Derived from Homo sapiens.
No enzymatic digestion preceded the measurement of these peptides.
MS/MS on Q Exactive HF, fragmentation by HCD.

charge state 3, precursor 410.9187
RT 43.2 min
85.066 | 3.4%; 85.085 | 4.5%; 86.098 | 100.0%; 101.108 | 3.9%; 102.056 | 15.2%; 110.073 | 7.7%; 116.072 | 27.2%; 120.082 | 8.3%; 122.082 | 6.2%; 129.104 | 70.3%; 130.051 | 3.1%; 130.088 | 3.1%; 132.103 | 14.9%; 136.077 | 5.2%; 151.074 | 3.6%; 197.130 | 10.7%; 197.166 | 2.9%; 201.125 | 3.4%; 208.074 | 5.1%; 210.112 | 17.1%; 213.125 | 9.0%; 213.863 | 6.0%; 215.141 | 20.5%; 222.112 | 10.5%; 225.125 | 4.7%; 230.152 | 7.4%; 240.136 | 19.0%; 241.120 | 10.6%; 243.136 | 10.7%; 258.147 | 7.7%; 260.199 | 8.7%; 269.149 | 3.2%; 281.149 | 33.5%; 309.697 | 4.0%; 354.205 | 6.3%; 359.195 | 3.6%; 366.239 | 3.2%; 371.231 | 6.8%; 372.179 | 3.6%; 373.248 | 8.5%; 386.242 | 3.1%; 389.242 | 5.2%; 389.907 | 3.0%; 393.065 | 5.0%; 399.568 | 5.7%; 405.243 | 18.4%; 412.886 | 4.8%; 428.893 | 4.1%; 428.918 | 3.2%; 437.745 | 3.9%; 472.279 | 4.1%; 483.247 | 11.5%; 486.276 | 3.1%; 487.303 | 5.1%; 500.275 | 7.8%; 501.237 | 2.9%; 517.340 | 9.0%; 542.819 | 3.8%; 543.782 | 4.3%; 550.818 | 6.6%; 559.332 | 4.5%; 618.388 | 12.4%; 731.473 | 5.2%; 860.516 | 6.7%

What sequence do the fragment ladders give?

The uncharged mass of the precursor at m/z 410.9187 (3+) is 1229.734 Da.

y ions: C-terminus first, starting mass water plus a proton (19.018):
y1 132.103: +113.085 = L/I
y2 260.199: +128.096 = K
y3 389.242: +129.043 = E
y4 517.340: +128.098 = K
y5 618.388: +101.048 = T
y6 731.473: +113.085 = L/I
y7 860.516: +129.043 = E
Taking the last y ion from MH+ leaves 370.23 = an open gap

The b series goes from the N-terminus, and its starting value is a proton (1.007):
b2 258.147: +257.140 = a gap that fits E + K, or R + T (order open)
b3 371.231: +113.084 = L/I
b4 500.275: +129.044 = E

So far the sequence reads [257.140 Da]LELTKEKL, with masses in place of the unread parts. L = Leu or Ile.

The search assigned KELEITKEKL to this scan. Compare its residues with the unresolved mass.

The gap of 257.140 is KE, calculated 257.138.
Peptide mass: 1229.723 Da (calculated).

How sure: very high
Interpreted peaks: 86.098 -> imm L/I, 101.108 -> a1, 102.056 -> imm E, 132.103 -> y1, 197.130 -> int IT-18, 215.141 -> int IT, 225.125 -> int EL-18, 230.152 -> a2, 240.136 -> b2-18, 241.120 -> b2-17, 243.136 -> int EL, 258.147 -> b2, 260.199 -> y2, 309.697 -> y5(2+), 354.205 -> b3-17, 359.195 -> int TKE, 366.239 -> y6(2+), 371.231 -> b3, 372.179 -> int ELE, 386.242 -> int KEK, 389.242 -> y3, 405.243 -> prec-17(3+), 472.279 -> a4, 483.247 -> b4-17, 486.276 -> b8(2+), 487.303 -> y8(2+), 500.275 -> b4, 517.340 -> y4, 542.819 -> y9-18(2+), 618.388 -> y5, 731.473 -> y6, 860.516 -> y7